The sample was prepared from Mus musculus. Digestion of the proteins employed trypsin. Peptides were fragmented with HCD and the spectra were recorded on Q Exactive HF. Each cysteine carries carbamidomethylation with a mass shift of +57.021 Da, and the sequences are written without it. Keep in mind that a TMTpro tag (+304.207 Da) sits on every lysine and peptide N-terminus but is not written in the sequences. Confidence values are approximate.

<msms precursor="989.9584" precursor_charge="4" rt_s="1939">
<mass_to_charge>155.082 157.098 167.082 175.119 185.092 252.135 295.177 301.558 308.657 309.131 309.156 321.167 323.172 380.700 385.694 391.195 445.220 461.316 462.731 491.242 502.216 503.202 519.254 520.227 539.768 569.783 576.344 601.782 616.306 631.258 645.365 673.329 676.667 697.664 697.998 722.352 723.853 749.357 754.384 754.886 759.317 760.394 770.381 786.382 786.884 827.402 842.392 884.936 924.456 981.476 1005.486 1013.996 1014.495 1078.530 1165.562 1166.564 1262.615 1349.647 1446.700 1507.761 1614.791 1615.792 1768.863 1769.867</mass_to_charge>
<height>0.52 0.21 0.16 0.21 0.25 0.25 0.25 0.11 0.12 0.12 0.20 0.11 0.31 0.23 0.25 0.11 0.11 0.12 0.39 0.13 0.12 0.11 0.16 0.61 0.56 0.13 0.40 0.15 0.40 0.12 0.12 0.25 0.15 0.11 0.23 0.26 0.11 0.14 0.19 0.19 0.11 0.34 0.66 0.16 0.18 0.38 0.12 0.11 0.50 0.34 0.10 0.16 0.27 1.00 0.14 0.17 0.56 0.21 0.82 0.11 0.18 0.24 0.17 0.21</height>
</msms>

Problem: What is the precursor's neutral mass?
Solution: Neutral mass = 4 × (m/z − 1.00728) = 3955.804 Da.

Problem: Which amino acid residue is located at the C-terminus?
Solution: Residue: arginine (R).

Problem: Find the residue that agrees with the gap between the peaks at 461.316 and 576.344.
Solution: The two peaks differ by 115.028; this matches aspartate (D), residue mass 115.027.

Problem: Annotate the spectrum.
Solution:
mz,ion
175.119,y1
391.195,y3
519.254,y5
616.306,y6
308.657,y6++
673.329,y7
770.381,y8
385.694,y8++
827.402,y9
924.456,y10
462.731,y10++
981.476,y11
491.242,y11++
1078.530,y12
539.768,y12++
1165.562,y13
1262.615,y14
1349.647,y15
1446.700,y16
723.853,y16++
1614.791,y18
1768.863,y20
884.936,y20++
461.316,b1
576.344,b2
503.202,b5++
645.365,b3-H3PO4
760.394,b4-H3PO4
380.700,b4-H3PO4++
601.782,b8-H3PO4++
722.352,b10-H3PO4++
786.382,b11-H3PO4++
155.082,internal PG
157.098,internal PS-CO
167.082,internal PS-H2O
185.092,internal PS
252.135,internal PGP
309.131,internal HGN
309.156,internal PGPG
323.172,internal PGPA
520.227,internal PGGHGN
786.884,b11-H3PO4++ iso1
1166.564,y13 iso1
1615.792,y18 iso1
1769.867,y20 iso1

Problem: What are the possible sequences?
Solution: RDS[Phospho]DM[Oxidation]ASHIQQPGGHGNPGPAPSPSPGPGPGPGASER
Estimated confidence: 98%
Lower-ranked matches: none found